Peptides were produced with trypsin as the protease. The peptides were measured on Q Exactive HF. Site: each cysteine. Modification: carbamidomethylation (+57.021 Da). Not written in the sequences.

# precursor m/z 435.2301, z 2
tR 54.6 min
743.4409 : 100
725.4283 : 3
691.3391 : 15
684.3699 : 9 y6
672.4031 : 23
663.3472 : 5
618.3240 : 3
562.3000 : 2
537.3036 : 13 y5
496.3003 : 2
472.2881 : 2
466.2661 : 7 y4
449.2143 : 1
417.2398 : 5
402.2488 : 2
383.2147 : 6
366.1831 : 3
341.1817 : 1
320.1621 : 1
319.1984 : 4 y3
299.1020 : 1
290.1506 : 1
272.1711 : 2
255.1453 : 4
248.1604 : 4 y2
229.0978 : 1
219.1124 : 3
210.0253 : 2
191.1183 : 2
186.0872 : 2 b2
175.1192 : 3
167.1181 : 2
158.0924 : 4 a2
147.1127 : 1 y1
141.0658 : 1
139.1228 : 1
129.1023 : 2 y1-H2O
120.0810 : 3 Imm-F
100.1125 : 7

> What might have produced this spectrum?
NAFAFATK
Confidence in the match: 99%

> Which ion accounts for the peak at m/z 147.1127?
The signal at m/z 147.1127 is annotated y1: the last residue (K), charge 1+.

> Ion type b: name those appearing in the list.
b2.